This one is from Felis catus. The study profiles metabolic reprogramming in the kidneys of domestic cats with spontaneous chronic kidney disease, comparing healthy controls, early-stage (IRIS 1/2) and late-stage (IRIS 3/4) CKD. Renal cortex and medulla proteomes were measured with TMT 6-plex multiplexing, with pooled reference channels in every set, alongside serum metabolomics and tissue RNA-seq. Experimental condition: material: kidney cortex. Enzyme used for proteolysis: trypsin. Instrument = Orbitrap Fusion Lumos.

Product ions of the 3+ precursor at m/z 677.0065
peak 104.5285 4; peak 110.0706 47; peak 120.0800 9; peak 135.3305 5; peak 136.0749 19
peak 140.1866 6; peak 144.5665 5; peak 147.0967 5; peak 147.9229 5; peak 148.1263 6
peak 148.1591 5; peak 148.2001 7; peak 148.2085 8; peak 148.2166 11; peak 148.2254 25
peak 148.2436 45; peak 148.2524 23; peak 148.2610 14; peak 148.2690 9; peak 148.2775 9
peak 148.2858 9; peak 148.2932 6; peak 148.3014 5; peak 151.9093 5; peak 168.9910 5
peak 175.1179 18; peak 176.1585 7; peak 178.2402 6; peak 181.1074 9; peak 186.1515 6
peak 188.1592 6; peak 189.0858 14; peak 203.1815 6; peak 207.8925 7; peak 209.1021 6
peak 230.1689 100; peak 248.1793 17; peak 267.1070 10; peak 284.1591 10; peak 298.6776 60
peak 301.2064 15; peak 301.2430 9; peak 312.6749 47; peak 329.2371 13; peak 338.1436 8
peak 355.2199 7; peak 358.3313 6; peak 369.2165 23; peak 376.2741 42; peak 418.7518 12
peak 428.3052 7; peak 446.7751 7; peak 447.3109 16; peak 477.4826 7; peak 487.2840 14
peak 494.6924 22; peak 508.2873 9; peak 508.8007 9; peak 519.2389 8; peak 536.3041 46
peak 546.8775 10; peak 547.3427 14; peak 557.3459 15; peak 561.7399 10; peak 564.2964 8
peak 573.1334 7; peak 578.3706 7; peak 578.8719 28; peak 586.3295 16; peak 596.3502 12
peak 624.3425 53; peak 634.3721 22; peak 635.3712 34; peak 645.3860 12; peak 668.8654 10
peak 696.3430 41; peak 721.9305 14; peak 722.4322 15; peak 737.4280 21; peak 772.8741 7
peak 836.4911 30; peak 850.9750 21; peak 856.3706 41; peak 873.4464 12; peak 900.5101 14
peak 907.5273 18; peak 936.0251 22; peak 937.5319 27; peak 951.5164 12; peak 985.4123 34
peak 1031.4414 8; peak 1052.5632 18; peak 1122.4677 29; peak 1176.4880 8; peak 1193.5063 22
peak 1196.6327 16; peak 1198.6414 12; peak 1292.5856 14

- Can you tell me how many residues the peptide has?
  14 residues.

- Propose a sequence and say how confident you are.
  [TMT6plex]-AWHLVAHEC[Carbamidomethyl]PNYFR (prob. 0.99)

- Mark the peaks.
    175.1179 y(1) +R
  696.3430 y(5)
  856.3706 y(6) +C[Carbamidomethyl]
  985.4123 y(7) +E
  1122.4677 y(8) +H
  561.7399 y(8)(2+)
  1193.5063 y(9) +A
  1292.5856 y(10) +V
  301.2064 b(1) +[TMT6plex]-A
  487.2840 b(2) +W
  624.3425 b(3) +H
  312.6749 b(3)(2+)
  737.4280 b(4) +L
  369.2165 b(4)(2+)
  836.4911 b(5) +V
  418.7518 b(5)(2+)
  907.5273 b(6) +A
  772.8741 b(11)(2+)
  1176.4880 y(9)-17
  596.3502 a(3)
  338.1436 int(AHE)
  110.0706 imm H
  120.0800 imm F
  136.0749 imm Y
  230.1689 cleaved tag